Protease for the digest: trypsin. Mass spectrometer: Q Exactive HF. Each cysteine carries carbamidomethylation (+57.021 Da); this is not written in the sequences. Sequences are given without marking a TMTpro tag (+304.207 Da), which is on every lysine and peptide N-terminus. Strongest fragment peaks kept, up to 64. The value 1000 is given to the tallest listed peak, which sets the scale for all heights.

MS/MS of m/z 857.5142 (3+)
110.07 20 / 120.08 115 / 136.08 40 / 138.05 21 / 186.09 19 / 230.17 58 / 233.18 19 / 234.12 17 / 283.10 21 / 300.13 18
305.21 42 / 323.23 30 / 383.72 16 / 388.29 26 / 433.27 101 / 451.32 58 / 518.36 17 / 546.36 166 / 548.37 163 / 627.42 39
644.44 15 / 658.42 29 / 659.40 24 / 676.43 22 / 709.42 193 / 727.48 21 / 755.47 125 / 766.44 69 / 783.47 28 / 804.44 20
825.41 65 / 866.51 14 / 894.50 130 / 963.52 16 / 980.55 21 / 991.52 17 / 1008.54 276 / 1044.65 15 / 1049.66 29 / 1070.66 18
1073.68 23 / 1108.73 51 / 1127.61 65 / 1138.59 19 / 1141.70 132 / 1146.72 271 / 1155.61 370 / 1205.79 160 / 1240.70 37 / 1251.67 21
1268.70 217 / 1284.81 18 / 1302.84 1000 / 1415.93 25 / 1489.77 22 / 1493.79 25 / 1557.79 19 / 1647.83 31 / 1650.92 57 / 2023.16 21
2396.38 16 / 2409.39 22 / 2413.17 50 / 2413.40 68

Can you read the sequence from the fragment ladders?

Neutral precursor mass: 2569.521 Da, from m/z 857.5142 at charge 3+.

In the y series, reading runs from the C-terminus and begins at water plus a proton (19.018):
y1 451.32: +432.30 = K(+304.21)
y2 548.37: +97.05 = P
y3 676.43: +128.06 = Q
y4 1108.73: +432.30 = K(+304.21)
y5 1205.79: +97.06 = P
y6 1302.84: +97.05 = P
y7 1415.93: +113.09 = L/I
Gap from the last y ion to MH+: 1154.60 = a gap, left open

b series, read from the N-terminus, starting from a proton (1.007):
b1 433.27: +432.26 = Q with the terminal +304.21
b2 546.36: +113.09 = L/I
b3 709.42: +163.06 = Y
b4 766.44: +57.02 = G
b5 894.50: +128.06 = Q
b6 1008.54: +114.04 = N
b7 1155.61: +147.07 = F
b8 1268.70: +113.09 = L/I
b 2023.16: +754.46 = a gap, left open
Difference between MH+ less water and the last b ion: 529.36 = a gap consistent with K(+304.21) + P

The peptide in the match is QIYGQNFIPPKQPK, at 2569.520 Da by calculation. The masses do not tell L from I, so that choice is not read from the ladders.

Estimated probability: 0.99
Peak identities: 120.08 imm. F | 136.08 imm. Y | 186.09 internal GQ | 300.13 internal GQN | 305.21 intact tag | 433.27 b1 | 451.32 y1 | 518.36 a2 | 546.36 b2 | 548.37 y2 | 627.42 internal PPK | 658.42 y3-H2O | 659.40 y3-NH3 | 676.43 y3 | 709.42 b3 | 755.47 internal PPKQ | 766.44 b4 | 866.51 a5 | 894.50 b5 | 980.55 a6 | 991.52 b6-NH3 | 1008.54 b6 | 1108.73 y4 | 1127.61 a7 | 1138.59 b7-NH3 | 1155.61 b7 | 1205.79 y5 | 1240.70 a8 | 1251.67 b8-NH3 | 1268.70 b8 | 1302.84 y6 | 1415.93 y7 | 2023.16 b12